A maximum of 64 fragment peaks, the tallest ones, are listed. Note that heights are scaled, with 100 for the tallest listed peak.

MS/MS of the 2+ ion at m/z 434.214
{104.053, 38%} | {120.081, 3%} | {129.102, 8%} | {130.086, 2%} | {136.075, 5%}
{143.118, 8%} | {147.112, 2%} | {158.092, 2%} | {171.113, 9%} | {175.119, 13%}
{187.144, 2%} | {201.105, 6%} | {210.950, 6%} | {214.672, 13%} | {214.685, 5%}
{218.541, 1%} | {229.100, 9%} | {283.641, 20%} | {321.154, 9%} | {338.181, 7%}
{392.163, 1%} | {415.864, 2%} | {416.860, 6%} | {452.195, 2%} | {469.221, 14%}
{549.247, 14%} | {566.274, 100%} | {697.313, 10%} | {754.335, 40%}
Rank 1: LGMPMYR
Assignment confidence: 0.99
Calculated mass: 866.4143 Da
Explained intensity: 86%
Bond coverage: 6 of 6
From protein: ATP-citrate synthase (ATP-citrate (Pro-S-)-lyase) (NAMH_0714, B9L917)
Protein positions: 593-599
Fragment assignments: 175.119 (y1+), 338.181 (y2+), 469.221 (y3+), 566.274 (y4+), 283.641 (y4++), 697.313 (y5+), 754.335 (y6+), 171.113 (b2+), 158.092 (y1-NH3+), 321.154 (y2-NH3+), 452.195 (y3-NH3+), 549.247 (y4-NH3+), 143.118 (a2+), 201.105 (internal-MP-CO), 229.100 (internal-MP), 392.163 (internal-PMY), 104.053 (imm. M), 136.075 (imm. Y)

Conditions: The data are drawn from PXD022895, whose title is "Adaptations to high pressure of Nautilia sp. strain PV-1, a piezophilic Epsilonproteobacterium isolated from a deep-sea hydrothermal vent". Species: Nautilia sp. PV-1. Cells lysed in Laemmli buffer with sonication and urea, SDS-PAGE gel bands trypsin-digested, peptides desalted on a precolumn and separated on a 75 µm nano column; label-free spectral counting on Q Exactive HF with nanoelectrospray. The sample: strain: PV-1; material: cells; genome: NZ_CP026530. The proteins had been digested by trypsin. Acquisition instrument: Q Exactive HF.